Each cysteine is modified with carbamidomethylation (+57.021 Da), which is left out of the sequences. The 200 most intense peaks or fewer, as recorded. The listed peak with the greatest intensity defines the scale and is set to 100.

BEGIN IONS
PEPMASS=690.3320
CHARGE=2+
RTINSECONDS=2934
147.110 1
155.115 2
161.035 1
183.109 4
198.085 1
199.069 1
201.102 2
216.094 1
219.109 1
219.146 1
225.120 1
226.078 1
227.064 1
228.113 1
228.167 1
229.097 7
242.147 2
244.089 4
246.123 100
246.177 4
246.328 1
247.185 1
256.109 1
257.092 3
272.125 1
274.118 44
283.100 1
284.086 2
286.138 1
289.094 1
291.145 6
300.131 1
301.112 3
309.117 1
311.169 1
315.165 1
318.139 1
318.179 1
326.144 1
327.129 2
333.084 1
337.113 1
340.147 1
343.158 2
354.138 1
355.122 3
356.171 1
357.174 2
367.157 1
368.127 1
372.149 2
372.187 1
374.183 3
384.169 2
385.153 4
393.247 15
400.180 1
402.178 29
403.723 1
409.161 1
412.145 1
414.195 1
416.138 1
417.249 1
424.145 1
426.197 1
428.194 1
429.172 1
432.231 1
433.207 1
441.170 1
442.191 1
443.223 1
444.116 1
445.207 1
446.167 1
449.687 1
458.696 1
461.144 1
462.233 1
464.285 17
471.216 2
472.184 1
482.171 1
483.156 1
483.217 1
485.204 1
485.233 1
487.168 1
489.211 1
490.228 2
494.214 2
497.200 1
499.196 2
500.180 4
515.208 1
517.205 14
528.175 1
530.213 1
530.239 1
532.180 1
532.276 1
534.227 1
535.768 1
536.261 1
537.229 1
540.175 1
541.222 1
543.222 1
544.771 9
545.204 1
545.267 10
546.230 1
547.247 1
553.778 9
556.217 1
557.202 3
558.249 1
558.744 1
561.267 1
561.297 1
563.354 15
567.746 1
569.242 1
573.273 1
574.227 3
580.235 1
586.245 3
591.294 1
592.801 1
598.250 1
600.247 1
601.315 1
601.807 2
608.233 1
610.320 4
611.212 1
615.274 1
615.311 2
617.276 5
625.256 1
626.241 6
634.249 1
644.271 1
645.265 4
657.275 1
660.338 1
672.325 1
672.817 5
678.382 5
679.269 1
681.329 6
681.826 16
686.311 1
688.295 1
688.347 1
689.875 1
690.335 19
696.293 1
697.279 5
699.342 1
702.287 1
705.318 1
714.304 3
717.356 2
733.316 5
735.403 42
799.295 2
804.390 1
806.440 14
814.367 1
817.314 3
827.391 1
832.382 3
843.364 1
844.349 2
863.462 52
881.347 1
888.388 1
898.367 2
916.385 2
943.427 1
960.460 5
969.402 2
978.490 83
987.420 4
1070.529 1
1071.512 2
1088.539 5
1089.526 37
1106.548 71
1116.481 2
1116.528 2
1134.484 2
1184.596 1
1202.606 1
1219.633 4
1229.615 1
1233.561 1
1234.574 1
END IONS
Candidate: CLQDGAGDVAFVK
Reliability: 0.99
Other candidates: none
PTMs: only the fixed ones; Formula: C59H94N16O20S; Precursor error: -4.1 ppm; Bond coverage: 12 of 12
Assigned peaks:
y2+ 246.18
y3+ 393.25
y4+ 464.29
y5+ 563.35
y6+ 678.38
y7+ 735.40
y8+ 806.44
y8++ 403.72
y9+ 863.46
y9++ 432.23
y10+ 978.49
y11+ 1106.55
y11++ 553.78
y12+ 1219.63
y12++ 610.32
b2+ 274.12
b3+ 402.18
b4+ 517.21
b5+ 574.23
b6+ 645.27
b7+ 702.29
b8+ 817.31
b9+ 916.39
b10+ 987.42
b11+ 1134.48
b12+ 1233.56
y11-H2O+ 1088.54
y11-NH3+ 1089.53
y11-H2O++ 544.77
y11-NH3++ 545.27
y12-NH3+ 1202.61
y12-H2O++ 601.32
y12-NH3++ 601.81
b2-H2O+ 256.11
b3-H2O+ 384.17
b3-NH3+ 385.15
b4-H2O+ 499.20
b4-NH3+ 500.18
b5-H2O+ 556.22
b5-NH3+ 557.20
b8-H2O+ 799.30
b9-H2O+ 898.37
b10-H2O+ 969.40
b11-H2O+ 1116.48
a2+ 246.12
a3+ 374.18
a4+ 489.21
a5+ 546.23
a9+ 888.39
precursor-H2O++ 681.33
precursor-NH3++ 681.83
precursor++ 690.34
internal GDV 272.13
internal DVA 286.14
internal QDG 301.11
internal VAF 318.18
internal AGDV 343.16
internal LQD 357.17
internal QDGA 372.15
internal LQDG 414.20
internal VAFV 417.25
internal DVAF 433.21
b12+ iso1 1234.57

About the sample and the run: Peptides were produced with trypsin as the protease. The mass spectrometer used for acquisition was impact II.